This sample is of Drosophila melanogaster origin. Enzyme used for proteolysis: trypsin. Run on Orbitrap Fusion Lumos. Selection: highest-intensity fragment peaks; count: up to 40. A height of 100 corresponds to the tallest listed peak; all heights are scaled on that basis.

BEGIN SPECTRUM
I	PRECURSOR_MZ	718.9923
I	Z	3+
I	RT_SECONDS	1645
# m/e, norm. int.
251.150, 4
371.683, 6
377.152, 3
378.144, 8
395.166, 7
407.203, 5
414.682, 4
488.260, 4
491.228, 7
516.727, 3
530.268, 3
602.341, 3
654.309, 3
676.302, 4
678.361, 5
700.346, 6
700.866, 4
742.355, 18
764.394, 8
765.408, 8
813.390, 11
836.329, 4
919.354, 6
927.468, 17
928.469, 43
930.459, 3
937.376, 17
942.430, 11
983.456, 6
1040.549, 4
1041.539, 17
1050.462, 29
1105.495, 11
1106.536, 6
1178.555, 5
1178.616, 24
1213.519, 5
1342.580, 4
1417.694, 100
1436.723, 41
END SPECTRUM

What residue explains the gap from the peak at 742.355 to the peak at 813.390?
The spacing comes out at 71.035. That corresponds to alanine (A), residue mass 71.037.

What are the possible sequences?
{"QRFEDC(+57.02)TLYEAPDHM(+15.99)VK": "99%"}

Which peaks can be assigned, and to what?
530.268: y4+; 742.355: y6+ +PD; 371.683: y6++; 813.390: y7+ +A; 407.203: y7++; 942.430: y8+ +E; 1105.495: y9+ +Y; 676.302: b5+; 836.329: b6+ +C(+57.02); 937.376: b7+ +T; 1050.462: b8+ +L; 1213.519: b9+ +Y; 1342.580: b10+ +E; 516.727: b8-H2O++

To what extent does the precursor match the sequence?
The error is +1.9 ppm relative to the theoretical m/z of 718.9910.

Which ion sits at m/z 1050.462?
The signal at m/z 1050.462 is annotated b8+: the first 8 residues (QRFEDCTL), charge 1+.

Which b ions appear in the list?
b5, b6, b7, b8, b9 and b10.